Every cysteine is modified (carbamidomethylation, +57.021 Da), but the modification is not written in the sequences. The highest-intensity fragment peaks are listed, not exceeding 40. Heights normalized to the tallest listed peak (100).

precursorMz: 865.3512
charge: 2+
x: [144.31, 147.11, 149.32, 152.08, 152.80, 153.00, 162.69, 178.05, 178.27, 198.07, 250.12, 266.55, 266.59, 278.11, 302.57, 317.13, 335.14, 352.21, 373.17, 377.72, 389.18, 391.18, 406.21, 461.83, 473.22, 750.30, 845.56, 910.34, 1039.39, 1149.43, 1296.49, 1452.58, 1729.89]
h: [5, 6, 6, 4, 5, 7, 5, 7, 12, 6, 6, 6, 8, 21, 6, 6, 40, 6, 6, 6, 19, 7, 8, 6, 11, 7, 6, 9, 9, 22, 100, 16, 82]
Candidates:
1. YNGVFQE(-h2o)CCQAEDK (confidence 0.75)
Precursor neutral mass: 1728.688 Da
Peaks accounted for: {"y1": 147.11, "y3": 391.18, "y6": 750.30, "y7": 910.34, "y9": 1149.43, "y10": 1296.49, "y12": 1452.58, "b2": 278.11, "b3": 335.14, "y3-18": 373.17, "b3-18": 317.13, "a2": 250.12}

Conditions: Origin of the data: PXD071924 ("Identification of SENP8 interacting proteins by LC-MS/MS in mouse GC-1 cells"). The sample was taken from Mus musculus. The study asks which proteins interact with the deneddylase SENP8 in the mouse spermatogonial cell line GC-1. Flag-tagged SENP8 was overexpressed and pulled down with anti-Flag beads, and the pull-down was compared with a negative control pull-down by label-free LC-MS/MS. Sample conditions: strain: GC-1 spermatogonial cell line; material: cell lysate; extract: anti-Flag immunoprecipitation, in-gel digest. Proteins were proteolysed with trypsin. Measurements were performed with Orbitrap Fusion Lumos as the instrument. Peaks come from MaxQuant's processed lists, in which most multiply charged fragments are given as 1+.